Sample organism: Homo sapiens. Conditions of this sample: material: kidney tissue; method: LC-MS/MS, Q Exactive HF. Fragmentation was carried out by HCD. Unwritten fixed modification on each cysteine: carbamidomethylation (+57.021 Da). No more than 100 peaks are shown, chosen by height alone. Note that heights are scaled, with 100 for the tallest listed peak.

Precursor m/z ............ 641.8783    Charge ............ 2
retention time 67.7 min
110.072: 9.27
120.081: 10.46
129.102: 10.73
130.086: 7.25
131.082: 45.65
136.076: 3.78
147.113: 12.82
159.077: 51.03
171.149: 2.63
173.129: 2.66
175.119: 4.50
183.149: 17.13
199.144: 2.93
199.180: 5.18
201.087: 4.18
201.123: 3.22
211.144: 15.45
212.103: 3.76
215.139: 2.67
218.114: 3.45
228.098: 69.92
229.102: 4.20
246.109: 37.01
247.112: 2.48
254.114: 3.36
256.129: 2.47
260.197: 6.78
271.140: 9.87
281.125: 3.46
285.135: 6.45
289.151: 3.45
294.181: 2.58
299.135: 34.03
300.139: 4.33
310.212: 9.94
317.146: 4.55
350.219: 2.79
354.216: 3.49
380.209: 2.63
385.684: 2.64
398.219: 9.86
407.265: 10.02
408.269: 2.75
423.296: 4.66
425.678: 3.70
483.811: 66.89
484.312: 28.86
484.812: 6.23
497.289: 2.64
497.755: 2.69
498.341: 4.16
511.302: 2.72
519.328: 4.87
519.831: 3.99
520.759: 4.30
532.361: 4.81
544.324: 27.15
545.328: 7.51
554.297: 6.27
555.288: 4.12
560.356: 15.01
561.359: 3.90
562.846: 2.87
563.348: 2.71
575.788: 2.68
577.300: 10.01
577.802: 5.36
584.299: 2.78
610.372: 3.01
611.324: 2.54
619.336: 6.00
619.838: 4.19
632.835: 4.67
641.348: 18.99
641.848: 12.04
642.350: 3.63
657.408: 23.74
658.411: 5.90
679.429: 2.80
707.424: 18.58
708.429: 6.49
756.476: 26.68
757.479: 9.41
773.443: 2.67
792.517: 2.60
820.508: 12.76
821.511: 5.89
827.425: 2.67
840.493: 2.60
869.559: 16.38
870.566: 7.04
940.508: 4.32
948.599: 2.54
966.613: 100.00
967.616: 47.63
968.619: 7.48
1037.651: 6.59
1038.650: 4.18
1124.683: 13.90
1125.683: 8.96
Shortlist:
* SASAPLVIHFLK (confidence 99%)
Formula: C61H99N15O15
Precursor error: -1.9 ppm
Species: Homo sapiens
Stretches of unproven order: S1-A2
Labelled peaks:
* 147.113 = y_1
* 260.197 = y_2
* 407.265 = y_3
* 544.324 = y_4
* 657.408 = y_5
* 756.476 = y_6
* 869.559 = y_7
* 966.613 = y_8
* 483.811 = y_8++
* 1037.651 = y_9
* 519.328 = y_9++
* 1124.683 = y_10
* 562.846 = y_10++
* 159.077 = b_2
* 246.109 = b_3
* 317.146 = b_4
* 129.102 = y_1-H2O
* 130.086 = y_1-NH3
* 228.098 = b_3-H2O
* 299.135 = b_4-H2O
* 131.082 = a_2
* 218.114 = a_3
* 289.151 = a_4
* 183.149 = internal-PL-CO
* 211.144 = internal-PL
* 256.129 = internal-SAP
* 285.135 = internal-HF
* 310.212 = internal-PLV
* 350.219 = internal-VIH
* 398.219 = internal-IHF
* 423.296 = internal-PLVI
* 497.289 = internal-VIHF
* 511.302 = internal-IHFL
* 560.356 = internal-PLVIH
* 707.424 = internal-PLVIHF
* 110.072 = immonium H
* 120.081 = immonium F
* 229.102 = b_3-H2O isotope
* 247.112 = b_3 isotope
* 300.139 = b_4-H2O isotope
* 408.269 = y_3 isotope
* 484.312 = y_8++ isotope
* 484.812 = y_8++ 2nd isotope
* 519.831 = y_9++ isotope
* 545.328 = y_4 isotope
* 561.359 = internal-PLVIH isotope
* 563.348 = y_10++ isotope
* 658.411 = y_5 isotope
* 708.429 = internal-PLVIHF isotope
* 757.479 = y_6 isotope
* 870.566 = y_7 isotope
* 967.616 = y_8 isotope
* 968.619 = y_8 2nd isotope
* 1038.650 = y_9 isotope
* 1125.683 = y_10 isotope